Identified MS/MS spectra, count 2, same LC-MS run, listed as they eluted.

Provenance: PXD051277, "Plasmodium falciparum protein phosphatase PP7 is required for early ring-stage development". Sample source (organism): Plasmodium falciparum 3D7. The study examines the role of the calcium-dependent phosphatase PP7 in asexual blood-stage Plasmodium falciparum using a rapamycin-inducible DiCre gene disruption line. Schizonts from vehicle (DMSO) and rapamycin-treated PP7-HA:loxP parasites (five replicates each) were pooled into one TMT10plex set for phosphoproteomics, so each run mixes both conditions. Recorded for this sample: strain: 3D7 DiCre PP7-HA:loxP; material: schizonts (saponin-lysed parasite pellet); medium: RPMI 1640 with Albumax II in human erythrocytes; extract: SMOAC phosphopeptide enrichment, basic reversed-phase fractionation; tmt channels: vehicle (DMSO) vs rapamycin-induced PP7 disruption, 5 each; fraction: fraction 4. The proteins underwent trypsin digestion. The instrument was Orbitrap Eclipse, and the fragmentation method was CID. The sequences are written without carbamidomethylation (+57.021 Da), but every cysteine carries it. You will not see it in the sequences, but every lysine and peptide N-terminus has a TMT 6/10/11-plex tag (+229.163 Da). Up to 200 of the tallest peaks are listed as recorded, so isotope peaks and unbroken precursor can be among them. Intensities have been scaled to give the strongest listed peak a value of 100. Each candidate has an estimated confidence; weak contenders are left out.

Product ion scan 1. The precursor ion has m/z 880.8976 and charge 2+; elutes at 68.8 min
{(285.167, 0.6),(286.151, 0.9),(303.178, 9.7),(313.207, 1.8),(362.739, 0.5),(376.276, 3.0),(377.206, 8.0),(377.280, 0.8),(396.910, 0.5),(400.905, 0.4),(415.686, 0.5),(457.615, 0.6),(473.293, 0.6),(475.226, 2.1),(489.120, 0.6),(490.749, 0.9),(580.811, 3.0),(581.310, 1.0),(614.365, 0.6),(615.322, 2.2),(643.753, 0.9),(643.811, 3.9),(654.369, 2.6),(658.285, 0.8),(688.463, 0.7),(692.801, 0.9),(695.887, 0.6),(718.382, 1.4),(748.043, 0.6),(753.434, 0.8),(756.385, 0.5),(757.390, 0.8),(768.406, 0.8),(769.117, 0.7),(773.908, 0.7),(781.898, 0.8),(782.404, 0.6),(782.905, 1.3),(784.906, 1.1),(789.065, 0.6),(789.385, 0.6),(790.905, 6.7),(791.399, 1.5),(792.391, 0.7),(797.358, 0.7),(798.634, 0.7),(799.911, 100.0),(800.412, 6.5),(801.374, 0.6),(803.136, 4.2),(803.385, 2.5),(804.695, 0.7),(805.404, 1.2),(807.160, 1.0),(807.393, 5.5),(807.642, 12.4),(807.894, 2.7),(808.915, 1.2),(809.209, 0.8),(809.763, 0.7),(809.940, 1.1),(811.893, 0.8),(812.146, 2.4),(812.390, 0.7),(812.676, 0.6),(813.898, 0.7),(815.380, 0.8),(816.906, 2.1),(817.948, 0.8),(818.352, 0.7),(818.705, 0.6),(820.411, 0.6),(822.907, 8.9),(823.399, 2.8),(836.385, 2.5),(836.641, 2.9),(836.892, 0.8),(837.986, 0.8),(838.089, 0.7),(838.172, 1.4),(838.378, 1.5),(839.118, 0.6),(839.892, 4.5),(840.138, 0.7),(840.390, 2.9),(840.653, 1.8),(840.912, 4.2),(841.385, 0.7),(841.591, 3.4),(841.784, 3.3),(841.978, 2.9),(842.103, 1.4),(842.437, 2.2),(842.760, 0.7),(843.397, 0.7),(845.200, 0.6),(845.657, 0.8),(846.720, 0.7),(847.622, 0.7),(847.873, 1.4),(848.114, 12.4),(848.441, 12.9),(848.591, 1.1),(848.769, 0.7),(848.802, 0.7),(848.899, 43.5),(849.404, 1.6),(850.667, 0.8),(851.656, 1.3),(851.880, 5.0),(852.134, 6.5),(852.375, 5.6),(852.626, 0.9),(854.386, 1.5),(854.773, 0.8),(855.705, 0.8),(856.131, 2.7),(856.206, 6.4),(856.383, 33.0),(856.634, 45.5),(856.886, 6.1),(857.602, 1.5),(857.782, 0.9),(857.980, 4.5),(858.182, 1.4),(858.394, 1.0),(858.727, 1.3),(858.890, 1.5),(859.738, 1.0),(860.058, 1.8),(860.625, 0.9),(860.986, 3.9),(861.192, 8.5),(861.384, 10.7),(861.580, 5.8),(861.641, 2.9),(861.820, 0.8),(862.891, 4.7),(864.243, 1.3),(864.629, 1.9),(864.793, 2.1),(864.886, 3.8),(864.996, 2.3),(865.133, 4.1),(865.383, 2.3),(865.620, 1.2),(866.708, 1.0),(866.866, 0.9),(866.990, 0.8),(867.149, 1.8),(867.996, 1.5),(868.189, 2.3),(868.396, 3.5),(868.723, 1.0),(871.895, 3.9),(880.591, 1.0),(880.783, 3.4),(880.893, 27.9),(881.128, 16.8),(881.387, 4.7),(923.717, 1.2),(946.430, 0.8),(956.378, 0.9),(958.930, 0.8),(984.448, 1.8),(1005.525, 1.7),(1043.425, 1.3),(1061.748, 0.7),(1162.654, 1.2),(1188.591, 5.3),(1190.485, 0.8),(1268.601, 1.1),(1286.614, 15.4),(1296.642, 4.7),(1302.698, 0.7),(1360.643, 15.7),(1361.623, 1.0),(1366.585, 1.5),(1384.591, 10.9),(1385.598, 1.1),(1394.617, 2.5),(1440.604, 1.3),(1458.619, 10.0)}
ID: M[+15.9949]PPFSSLNS[+79.9663]GDQR
Match confidence: probable
Alternatives: M[+15.9949]PPFSS[+79.9663]LNSGDQR [outside chance]
Mods: oxidation on M1 and phosphorylation on S9 | Monoisotopic mass: 1759.7803 Da | Precursor mass error: +0.2 ppm
Identified fragments under the best match: 285.17: y2-H2O; 286.15: y2-NH3; 303.18: y2; 377.21: b1; 475.23: y4; 643.81: y12-H3PO4^2; 658.29: y6-H3PO4; 692.80: y12^2; 718.38: b4; 848.90: precursor-CH4SO^2; 849.40: precursor-CH4SO^2+i; 871.90: precursor-H2O^2; 880.89: precursor^2; 881.39: precursor^2+i; 956.38: y8; 1005.53: b7; 1043.43: y9; 1188.59: b9-H3PO4; 1190.49: y10; 1286.61: y12-H3PO4; 1360.64: b11-H3PO4; 1366.59: y12-H2O; 1384.59: y12; 1385.60: y12+i; 1394.62: b11-CH4SO; 1440.60: b11-H2O; 1458.62: b11

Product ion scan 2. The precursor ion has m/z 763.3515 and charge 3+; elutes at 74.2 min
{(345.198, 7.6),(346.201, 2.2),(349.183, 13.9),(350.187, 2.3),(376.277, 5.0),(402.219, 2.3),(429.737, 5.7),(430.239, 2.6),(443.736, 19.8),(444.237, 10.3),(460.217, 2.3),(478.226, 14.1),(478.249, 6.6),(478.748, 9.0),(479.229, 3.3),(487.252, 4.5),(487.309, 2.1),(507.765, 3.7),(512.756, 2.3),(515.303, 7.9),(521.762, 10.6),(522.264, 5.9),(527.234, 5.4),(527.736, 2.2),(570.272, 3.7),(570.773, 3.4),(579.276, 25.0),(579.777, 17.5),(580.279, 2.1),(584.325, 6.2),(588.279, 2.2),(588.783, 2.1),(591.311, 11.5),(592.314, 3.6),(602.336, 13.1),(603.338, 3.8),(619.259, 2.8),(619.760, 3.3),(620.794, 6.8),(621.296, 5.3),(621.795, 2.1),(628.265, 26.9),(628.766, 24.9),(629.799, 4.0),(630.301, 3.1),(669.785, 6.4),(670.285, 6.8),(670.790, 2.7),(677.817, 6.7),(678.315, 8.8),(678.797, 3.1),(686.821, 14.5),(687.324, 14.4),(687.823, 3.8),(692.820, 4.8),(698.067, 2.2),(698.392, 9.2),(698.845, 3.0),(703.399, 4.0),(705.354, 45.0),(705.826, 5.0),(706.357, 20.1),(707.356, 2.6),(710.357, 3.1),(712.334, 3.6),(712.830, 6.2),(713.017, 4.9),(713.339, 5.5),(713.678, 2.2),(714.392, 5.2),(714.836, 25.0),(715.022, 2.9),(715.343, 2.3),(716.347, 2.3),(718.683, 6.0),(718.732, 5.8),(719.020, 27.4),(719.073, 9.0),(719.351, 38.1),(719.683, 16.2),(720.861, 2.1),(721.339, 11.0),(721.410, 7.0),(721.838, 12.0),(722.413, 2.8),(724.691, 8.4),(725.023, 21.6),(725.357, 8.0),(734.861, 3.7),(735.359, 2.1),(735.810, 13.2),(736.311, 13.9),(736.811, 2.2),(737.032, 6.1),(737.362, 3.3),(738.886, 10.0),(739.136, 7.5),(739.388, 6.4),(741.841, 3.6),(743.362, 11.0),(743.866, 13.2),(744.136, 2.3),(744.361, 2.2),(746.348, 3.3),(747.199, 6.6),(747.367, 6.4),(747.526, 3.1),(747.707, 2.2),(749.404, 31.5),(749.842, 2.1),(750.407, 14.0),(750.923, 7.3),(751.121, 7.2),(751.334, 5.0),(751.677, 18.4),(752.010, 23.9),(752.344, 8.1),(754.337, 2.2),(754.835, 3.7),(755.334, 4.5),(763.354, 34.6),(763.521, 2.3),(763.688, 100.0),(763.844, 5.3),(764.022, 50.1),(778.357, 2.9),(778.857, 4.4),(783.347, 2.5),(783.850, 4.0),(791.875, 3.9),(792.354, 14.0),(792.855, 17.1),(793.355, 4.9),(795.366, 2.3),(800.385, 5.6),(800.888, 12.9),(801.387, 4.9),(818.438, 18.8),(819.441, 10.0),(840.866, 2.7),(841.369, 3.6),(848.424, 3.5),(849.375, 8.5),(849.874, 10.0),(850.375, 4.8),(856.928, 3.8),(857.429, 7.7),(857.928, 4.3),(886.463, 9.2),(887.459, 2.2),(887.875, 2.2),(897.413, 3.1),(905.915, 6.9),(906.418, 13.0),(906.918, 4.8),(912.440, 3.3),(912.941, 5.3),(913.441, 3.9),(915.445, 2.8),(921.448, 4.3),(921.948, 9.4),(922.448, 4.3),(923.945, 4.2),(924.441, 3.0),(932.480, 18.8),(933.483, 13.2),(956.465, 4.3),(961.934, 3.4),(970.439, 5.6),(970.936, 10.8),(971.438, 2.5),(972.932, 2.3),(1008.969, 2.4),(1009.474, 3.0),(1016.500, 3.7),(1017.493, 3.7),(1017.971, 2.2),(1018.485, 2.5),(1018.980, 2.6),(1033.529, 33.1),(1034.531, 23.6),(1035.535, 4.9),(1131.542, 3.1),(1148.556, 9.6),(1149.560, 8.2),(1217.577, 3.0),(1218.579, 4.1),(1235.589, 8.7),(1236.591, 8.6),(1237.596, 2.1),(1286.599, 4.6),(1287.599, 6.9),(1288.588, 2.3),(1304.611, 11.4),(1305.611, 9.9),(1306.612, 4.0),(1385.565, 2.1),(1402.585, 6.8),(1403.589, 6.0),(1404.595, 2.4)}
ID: DGLSFHS[+79.9663]SDTNINIESSR
Match confidence: probable
Alternatives: DGLSFHSS[+79.9663]DTNINIESSR [outside chance]
Mods: phosphorylation on S7 | Monoisotopic mass: 2287.0321 Da | Precursor mass error: +0.3 ppm | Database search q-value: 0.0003 | From protein: Sphingomyelin phosphodiesterase (PF3D7_1238600, Q8I537)
Identified fragments under the best match: 345.20: b1; 346.20: b1+i; 349.18: y3; 350.19: y3+i; 402.22: b2; 443.74: b6^2; 444.24: b6^2+i; 460.22: y4-H2O; 478.23: y4; 478.25: b7-H3PO4^2; 479.23: y4+i; 487.31: a3; 515.30: b3; 521.76: b8-H3PO4^2; 522.26: b8-H3PO4^2+i; 527.23: b7^2; 527.74: b7^2+i; 579.28: b9-H3PO4^2; 579.78: b9-H3PO4^2+i; 580.28: b9-H3PO4^2+2i; 584.33: b4-H2O; 591.31: y5; 592.31: y5+i; 602.34: b4; 603.34: b4+i; 619.26: b9-H2O^2; 619.76: b9-H2O^2+i; 628.27: b9^2; 628.77: b9^2+i; 629.80: b10-H3PO4^2; 630.30: b10-H3PO4^2+i; 669.79: b10-H2O^2; 670.29: b10-H2O^2+i; 670.79: b10-H2O^2+2i; 686.82: b11-H3PO4^2; 687.32: b11-H3PO4^2+i; 687.82: b11-H3PO4^2+2i; 705.35: y6; 706.36: y6+i; 707.36: y6+2i; 721.34: y13-H3PO4^2; 721.41: a5; 721.84: y13-H3PO4^2+i; 722.41: a5+i; 735.81: b11^2; 736.31: b11^2+i; 736.81: b11^2+2i; 743.36: b12-H3PO4^2; 743.87: b12-H3PO4^2+i; 744.36: b12-H3PO4^2+2i; 749.40: b5; 750.41: b5+i; 763.35: precursor^3; 783.35: b12-H2O^2; 783.85: b12-H2O^2+i; 792.35: b12^2; 792.86: b12^2+i; 793.36: b12^2+2i; 800.39: b13-H3PO4^2; 818.44: y7; 819.44: y7+i; 840.87: b13-NH3^2; 841.37: b13-NH3^2+i; 849.38: b13^2; 849.87: b13^2+i; 850.38: b13^2+2i; 856.93: b14-H3PO4^2; 857.43: b14-H3PO4^2+i; 857.93: b14-H3PO4^2+2i; 886.46: b6; 887.46: b6+i; 905.92: b14^2; 906.42: b14^2+i; 906.92: b14^2+2i; 915.45: y8-NH3; 921.45: b15-H3PO4^2; 932.48: y8; 933.48: y8+i; 970.44: b15^2; 970.94: b15^2+i; 971.44: b15^2+2i; 1016.50: y9-NH3; 1033.53: y9; 1034.53: y9+i; 1035.54: y9+2i; 1148.56: y10; 1149.56: y10+i; 1217.58: y11-H2O; 1218.58: y11-H2O+i; 1235.59: y11; 1236.59: y11+i; 1237.60: y11+2i; 1304.61: y12-H3PO4; 1305.61: y12-H3PO4+i; 1306.61: y12-H3PO4+2i; 1385.57: y12-NH3; 1402.59: y12; 1403.59: y12+i; 1404.60: y12+2i